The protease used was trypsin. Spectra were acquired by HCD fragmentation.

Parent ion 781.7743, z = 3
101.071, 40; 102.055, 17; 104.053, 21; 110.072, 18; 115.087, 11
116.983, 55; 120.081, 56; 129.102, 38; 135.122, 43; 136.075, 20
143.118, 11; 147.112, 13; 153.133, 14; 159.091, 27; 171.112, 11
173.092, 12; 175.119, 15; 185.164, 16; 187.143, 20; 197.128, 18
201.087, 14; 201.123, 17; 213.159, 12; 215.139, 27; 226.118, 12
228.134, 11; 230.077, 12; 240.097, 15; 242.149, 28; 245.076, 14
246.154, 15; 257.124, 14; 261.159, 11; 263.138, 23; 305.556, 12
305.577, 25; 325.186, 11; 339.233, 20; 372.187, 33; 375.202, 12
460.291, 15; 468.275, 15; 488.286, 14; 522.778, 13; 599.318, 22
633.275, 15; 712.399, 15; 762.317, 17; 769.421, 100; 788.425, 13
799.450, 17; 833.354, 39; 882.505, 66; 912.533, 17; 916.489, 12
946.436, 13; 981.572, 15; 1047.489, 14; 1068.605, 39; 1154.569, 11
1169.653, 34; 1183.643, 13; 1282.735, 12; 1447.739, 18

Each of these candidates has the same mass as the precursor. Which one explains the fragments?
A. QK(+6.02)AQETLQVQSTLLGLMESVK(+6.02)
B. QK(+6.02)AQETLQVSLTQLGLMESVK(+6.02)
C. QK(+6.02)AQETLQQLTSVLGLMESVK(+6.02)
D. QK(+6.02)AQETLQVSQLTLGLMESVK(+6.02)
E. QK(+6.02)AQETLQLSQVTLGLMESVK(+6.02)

Result: C, QK(+6.02)AQETLQQLTSVLGLMESVK(+6.02). Matched b and y ions per candidate: 7 for A, 7 for B, 11 for C, 7 for D and 7 for E.

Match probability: 99%
Interpreted peaks: y1 at 153.133, y3 at 339.233, y4 at 468.275, y5 at 599.318, y6 at 712.399, y7 at 769.421, y8 at 882.505, y9 at 981.572, y10 at 1068.605, y11 at 1169.653, y12 at 1282.735, y1-H2O at 135.122, b2-NH3 at 246.154, b7-NH3 at 788.425, b8-NH3 at 916.489, b9-NH3++ at 522.778, a1 at 101.071, imm(E) at 102.055, imm(M) at 104.053